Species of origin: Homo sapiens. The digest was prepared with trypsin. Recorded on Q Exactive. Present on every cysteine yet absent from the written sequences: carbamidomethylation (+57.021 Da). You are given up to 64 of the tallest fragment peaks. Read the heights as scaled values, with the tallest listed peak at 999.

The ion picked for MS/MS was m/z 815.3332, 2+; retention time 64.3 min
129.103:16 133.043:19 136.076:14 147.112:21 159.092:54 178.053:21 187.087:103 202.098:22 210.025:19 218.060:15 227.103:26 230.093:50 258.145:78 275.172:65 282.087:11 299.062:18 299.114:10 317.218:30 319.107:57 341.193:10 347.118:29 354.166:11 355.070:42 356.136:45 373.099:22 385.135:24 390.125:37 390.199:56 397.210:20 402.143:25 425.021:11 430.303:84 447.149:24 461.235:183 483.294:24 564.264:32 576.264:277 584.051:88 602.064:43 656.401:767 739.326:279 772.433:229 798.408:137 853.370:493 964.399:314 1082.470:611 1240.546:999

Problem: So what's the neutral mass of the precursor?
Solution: Subtract 1.00728 from the m/z and multiply the result by 2: 1628.652 Da.

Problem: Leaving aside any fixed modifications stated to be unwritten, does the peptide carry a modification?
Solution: Yes, it is modified: carbamylation on the N-terminus.

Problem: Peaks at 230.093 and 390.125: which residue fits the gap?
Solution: Peak-to-peak difference 160.032; matches cysteine (C) with carbamidomethylation, residue mass 160.031.

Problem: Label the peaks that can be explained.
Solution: 147.112 [y1] | 275.172 [y2] | 390.199 [y3] | 461.235 [y4] | 576.264 [y5] | 739.326 [y6] | 853.370 [y7] | 1082.470 [y9] | 1240.546 [y11] | 230.093 [b1] | 390.125 [b2] | 447.149 [b3] | 129.103 [y1-H2O] | 258.145 [y2-NH3] | 964.399 [y8-NH3] | 202.098 [a1] | 218.060 [int. CG] | 319.107 [int. CGT] | 133.043 [imm(C(cam))] | 136.076 [imm(Y)] | 159.092 [imm(W)]

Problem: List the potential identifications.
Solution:
- (carb)-WCGTTQNYDADQK (prob. 85%)

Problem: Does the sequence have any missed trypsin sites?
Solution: No missed sites.

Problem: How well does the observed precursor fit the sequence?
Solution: From the calculated m/z, 815.3335, an error of -0.4 ppm follows.